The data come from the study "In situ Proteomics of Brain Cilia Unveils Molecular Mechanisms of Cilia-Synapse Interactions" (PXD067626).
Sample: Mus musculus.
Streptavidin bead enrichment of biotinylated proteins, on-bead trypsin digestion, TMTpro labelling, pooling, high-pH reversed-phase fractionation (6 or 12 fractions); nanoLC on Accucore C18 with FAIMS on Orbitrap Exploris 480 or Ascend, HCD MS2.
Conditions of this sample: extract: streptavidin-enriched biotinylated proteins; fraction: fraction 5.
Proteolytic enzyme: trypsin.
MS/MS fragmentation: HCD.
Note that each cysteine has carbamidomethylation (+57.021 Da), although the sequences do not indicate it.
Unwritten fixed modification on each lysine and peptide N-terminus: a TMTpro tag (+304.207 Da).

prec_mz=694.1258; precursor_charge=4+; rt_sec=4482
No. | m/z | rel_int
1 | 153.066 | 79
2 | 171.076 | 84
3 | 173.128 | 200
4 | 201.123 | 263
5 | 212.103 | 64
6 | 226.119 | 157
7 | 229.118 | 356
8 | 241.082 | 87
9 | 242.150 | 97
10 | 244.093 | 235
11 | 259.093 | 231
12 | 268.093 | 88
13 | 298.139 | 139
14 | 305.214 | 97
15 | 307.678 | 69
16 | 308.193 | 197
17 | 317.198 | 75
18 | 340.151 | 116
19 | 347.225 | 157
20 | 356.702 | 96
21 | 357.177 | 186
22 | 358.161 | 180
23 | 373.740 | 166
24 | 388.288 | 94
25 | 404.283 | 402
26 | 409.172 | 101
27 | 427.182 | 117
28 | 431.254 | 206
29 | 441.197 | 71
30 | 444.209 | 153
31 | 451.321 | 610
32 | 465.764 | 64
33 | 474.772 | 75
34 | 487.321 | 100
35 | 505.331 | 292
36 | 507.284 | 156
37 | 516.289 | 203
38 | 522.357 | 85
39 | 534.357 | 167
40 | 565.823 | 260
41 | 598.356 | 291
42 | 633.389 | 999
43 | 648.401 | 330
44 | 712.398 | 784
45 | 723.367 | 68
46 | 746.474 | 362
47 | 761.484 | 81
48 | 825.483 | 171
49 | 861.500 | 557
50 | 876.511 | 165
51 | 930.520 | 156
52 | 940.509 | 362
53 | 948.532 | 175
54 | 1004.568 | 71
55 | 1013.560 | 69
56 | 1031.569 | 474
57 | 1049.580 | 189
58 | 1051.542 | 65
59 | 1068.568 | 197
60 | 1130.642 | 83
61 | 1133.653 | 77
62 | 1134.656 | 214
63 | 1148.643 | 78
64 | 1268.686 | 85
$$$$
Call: VTQLDSTVEEVSLQDINM(+15.99)K (0.99)
Chemical formula: C106[13C]14H203N25[15N]4O42S
Organism: Mus musculus
Order taken from the database: E9-V11, S12-L13
Peak identities:
* 633.39 = b3
* 712.40 = y3
* 451.32 = y1
* 861.50 = b5
* 1031.57 = b7-H2O
* 404.28 = b1
* 746.47 = b4
* 940.51 = y5
* 229.12 = internal LD
* 648.40 = y3-CH4SO
* 505.33 = b2
* 598.36 = y2
* 201.12 = internal TV
* 244.09 = internal QD
* 259.09 = internal EE
* 173.13 = internal TV-CO
* 1068.57 = y6
* 1049.58 = b7
* 357.18 = internal QLD
* 358.16 = internal VEE
* 948.53 = b6
* 825.48 = y4
* 534.36 = y2-CH4SO
* 876.51 = y5-CH4SO
* 930.52 = b6-H2O
* 444.21 = internal QLDS
* 340.15 = internal VEE-H2O
* 487.32 = b2-H2O
* 305.21 = whole tag
* 242.15 = internal QL
* 356.70 = y3++
* 241.08 = internal EE-H2O
* 1268.69 = y8
* 1130.64 = b8-H2O
* 761.48 = y4-CH4SO
* 1148.64 = b8
* 1004.57 = y6-CH4SO
* 1051.54 = y6-NH3